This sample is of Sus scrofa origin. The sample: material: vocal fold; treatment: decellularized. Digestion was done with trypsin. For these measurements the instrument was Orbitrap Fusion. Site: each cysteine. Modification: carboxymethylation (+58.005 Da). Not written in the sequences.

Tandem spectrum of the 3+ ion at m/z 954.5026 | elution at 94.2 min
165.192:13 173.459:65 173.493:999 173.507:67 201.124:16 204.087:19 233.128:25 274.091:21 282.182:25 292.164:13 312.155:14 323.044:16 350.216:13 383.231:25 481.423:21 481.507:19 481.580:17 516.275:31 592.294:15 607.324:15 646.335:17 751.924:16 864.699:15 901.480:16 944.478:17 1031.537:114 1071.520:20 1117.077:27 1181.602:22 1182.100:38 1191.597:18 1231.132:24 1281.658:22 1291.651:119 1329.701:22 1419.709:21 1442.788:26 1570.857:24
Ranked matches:
  ISVTVETVYTHVLQPYPTQITQSEK (probable)
Calculated mass: 2860.4858 Da
Mass error: +0.0 ppm
Explained intensity: 30%
Cleavages seen: 10 of 24
Peak assignments: {"y11": 1291.651, "y9": 1031.537, "y20++ 13C": 1182.100, "y9++": 516.275, "y19++": 1117.077, "b13": 1442.788, "b3-H2O": 282.182, "b4-H2O": 383.231, "y21++": 1231.132, "b14": 1570.857, "b12": 1329.701, "y20++": 1181.602, "y22++": 1281.658, "y12": 1419.709, "y11++": 646.335, "b2": 201.124, "y5": 592.294, "internal HVL": 350.216}